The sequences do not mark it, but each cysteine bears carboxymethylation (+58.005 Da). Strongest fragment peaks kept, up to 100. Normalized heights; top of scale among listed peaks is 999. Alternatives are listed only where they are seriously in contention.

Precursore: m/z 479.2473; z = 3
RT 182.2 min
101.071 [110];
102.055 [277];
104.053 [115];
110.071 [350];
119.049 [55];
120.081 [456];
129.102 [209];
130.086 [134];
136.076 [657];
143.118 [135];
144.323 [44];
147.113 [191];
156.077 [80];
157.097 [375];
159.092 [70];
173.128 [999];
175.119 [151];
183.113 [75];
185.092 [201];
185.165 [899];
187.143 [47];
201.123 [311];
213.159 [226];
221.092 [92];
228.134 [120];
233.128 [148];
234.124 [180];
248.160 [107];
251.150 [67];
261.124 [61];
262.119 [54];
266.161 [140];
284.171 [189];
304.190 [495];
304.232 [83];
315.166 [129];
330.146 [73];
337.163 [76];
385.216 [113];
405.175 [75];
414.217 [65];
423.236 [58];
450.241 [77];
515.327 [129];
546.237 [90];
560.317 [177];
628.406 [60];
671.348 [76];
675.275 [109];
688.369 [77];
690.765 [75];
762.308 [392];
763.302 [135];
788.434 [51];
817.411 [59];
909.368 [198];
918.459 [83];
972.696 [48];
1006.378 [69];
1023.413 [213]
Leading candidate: SPYGLTEQYLHK
Certainty: high
PTMs: none; Chemical formula: C66H98N16O20; Calculated monoisotopic mass: 1434.7143 Da; Error: +4.0 ppm; Bonds covered: 8 of 11; From protein: Microtubule associated protein 1A (MAP1A, F7HYN0); Protein positions: 1410-1421; Taxon: Callithrix jacchus; Precursor neutral mass: 1434.720 Da; Residues whose order the peaks leave open: S1-P2, Y3-G4, Y9-L10
Labelled peaks:
Imm-Y 136.08
a2 157.10
Imm-H 110.07
Imm-E 102.06
y1-H2O 129.10
b2 185.09
y1 147.11
y2 284.17
y4 560.32
y2-H2O 266.16
y1-NH3 130.09
Imm-Q 101.07
y7 918.46
y5 688.37
y5-NH3 671.35
b4 405.18
b3-H2O 330.15
y6 817.41
Another precursor seems to contribute: VLSLNFSECHTK, charge 3, m/z 479.23; its peaks: b2 213.16, y2 248.16, y3 385.22, y5 675.28, y6 762.31, y7 909.37, y8 1023.41

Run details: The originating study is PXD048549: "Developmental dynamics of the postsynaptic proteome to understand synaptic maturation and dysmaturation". Species in the dataset: Callithrix jacchus and Mus musculus. The sample: health: normal; time: adult; extract: postsynaptic density fraction. The proteins had been digested by trypsin. Precursors were fragmented using HCD; instrument: Q Exactive HF-X.